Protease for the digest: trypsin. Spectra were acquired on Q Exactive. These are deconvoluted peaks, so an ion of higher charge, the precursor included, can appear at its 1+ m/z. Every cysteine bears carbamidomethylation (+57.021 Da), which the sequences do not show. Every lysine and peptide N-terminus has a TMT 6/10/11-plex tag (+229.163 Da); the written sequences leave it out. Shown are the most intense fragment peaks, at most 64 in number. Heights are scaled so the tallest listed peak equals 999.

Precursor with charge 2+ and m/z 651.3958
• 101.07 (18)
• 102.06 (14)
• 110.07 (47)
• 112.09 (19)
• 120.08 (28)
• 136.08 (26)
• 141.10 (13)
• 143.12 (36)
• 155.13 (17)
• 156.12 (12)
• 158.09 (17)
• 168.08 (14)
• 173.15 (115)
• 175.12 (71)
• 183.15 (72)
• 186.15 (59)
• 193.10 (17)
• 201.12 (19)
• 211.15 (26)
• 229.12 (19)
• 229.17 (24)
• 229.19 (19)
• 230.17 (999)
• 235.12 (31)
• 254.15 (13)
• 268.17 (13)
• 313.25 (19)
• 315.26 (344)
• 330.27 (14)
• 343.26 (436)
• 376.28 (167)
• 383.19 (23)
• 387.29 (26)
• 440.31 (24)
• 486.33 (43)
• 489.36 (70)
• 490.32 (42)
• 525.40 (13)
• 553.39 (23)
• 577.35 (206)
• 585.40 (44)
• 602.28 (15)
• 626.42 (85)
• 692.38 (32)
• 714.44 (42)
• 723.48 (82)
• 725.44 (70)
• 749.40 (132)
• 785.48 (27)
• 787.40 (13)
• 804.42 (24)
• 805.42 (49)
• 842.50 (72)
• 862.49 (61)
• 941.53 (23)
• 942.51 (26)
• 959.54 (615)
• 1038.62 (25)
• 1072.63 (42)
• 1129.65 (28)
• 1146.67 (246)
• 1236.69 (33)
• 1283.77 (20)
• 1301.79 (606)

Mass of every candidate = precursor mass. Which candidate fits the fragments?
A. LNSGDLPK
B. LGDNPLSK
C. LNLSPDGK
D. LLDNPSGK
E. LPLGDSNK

Selected: E, LPLGDSNK. In terms of matched b and y ions, the counts are 3 for A, 3 for B, 3 for C, 3 for D and 11 for E.

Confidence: 99%
Fragment matches:
intact tag	230.17
PLG internal	268.17
a1	315.26
b1	343.26
y1	376.28
PLGD internal	383.19
b2	440.31
y2	490.32
a3	525.40
b3	553.39
y3	577.35
y4	692.38
b5	725.44
y5	749.40
y6	862.49
y7-H2O	941.53
y7-NH3	942.51
y7	959.54
p	1301.79